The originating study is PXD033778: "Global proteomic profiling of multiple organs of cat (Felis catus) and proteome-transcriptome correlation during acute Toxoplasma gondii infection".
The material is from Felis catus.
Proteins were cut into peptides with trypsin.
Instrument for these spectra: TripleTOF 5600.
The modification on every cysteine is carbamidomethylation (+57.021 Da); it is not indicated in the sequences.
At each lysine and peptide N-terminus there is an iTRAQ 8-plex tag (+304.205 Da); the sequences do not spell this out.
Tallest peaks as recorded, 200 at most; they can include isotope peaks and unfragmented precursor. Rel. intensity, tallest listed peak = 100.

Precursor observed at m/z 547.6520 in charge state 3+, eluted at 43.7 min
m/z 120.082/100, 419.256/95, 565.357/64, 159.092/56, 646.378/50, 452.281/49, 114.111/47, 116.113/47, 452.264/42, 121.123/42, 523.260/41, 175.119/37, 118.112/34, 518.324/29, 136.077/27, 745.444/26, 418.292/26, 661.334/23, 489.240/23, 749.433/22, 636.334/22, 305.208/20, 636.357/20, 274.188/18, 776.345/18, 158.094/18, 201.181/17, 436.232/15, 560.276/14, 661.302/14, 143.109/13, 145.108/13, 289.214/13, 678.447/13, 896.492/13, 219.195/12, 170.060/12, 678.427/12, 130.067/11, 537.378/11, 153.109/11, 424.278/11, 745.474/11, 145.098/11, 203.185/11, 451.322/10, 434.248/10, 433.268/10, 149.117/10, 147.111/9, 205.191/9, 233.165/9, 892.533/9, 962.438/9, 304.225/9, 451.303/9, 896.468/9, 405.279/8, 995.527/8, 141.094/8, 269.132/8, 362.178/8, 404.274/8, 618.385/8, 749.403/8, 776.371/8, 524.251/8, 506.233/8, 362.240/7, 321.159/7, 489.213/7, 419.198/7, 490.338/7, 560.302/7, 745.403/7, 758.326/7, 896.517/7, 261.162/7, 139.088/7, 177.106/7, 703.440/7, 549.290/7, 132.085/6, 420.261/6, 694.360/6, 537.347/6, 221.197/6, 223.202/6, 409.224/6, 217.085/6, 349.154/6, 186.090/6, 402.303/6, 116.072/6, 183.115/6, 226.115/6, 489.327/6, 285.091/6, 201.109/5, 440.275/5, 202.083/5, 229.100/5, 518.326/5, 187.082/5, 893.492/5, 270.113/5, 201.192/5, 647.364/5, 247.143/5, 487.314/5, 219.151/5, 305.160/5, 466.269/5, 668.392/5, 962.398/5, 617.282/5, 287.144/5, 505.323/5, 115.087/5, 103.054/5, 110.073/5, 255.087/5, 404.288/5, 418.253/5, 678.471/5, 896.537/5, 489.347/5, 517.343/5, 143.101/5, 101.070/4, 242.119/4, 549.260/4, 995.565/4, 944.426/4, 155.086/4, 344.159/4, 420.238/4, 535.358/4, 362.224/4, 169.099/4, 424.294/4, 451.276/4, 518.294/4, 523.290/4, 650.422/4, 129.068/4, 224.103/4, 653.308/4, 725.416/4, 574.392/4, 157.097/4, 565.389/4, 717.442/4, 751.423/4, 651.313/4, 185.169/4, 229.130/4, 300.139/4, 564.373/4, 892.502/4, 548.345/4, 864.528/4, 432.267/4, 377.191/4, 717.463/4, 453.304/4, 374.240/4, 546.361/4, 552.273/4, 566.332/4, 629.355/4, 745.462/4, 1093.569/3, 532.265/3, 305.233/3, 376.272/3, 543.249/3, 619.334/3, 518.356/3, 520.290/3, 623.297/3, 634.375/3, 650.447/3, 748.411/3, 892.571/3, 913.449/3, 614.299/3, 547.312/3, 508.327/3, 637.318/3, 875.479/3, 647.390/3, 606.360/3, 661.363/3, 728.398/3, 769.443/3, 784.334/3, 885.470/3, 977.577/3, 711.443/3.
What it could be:
1. NVQVFLISGGFR 99%
Mods: only the fixed ones
Calculated monoisotopic mass: 1639.9353 Da
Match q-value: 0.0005
Protein match: Phosphoserine phosphatase (PSPH, A0ABI7XMX9)
Residues: 190-201
Organism: Felis catus
Measured neutral mass: 1639.934 Da
Order taken from the database: G9-F11
Identified fragments:
101.070: imm(Q)
114.111: tag reporter
116.113: tag reporter
118.112: tag reporter
121.123: tag reporter
158.094: y1-NH3
175.119: y1
202.083: SGG internal
305.160: y2-NH3
349.154: SGGF internal
362.178: y3-NH3
419.198: y4-NH3
419.256: b1
420.261: b1 M+1
436.232: y4
490.338: a2
506.233: y5-NH3
518.324: b2
523.260: y5
618.385: a3
629.355: b3-NH3
636.357: y6
646.378: b3
717.463: a4
745.444: b4
749.433: y7
875.479: b5-NH3
892.533: b5
896.492: y8
977.577: y9-H2O
995.565: y9
Looks chimeric with: FLIWDTAGQER, charge 3, m/z 547.29; its peaks: y4 489.240, y5 560.276, b3 678.447, b4 864.528, y8 962.438